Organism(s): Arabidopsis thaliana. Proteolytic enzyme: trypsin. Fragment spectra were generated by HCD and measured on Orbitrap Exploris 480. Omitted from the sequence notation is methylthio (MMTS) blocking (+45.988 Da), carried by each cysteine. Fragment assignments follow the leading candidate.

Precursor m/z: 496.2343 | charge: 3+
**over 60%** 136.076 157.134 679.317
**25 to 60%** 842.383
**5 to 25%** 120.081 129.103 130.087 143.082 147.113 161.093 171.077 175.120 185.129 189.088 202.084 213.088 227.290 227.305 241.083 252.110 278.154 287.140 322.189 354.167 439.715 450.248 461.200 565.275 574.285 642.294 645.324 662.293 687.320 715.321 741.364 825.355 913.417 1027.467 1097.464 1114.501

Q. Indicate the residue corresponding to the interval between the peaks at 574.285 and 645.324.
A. It works out to 71.039, which fits alanine (A) (residue mass 71.037).

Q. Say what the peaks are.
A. 175.120 y1 +R, 322.189 y2 +F, 450.248 y3 +Q, 565.275 y4 +D, 679.317 y5 +N, 842.383 y6 +Y, 913.417 y7 +A, 1027.467 y8 +N, 1114.501 y9 +S, 185.129 b2 +AI, 574.285 b6, 645.324 b7 +A, 662.293 y5-NH3, 825.355 y6-NH3, 1097.464 y9-NH3, 157.134 a2, 161.093 internal ST-CO, 171.077 internal ST-H2O, 189.088 internal ST, 202.084 internal SN, 120.081 F immonium, 136.076 Y immonium

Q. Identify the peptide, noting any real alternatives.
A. AISTSNAYNDQFR
Conf.: 99%

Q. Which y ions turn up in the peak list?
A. y1, y2, y3, y4, y5, y6, y7, y8 and y9.

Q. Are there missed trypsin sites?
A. No missed sites.

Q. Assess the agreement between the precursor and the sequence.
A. The mass error is -2.5 ppm, as the calculated m/z is 496.2355.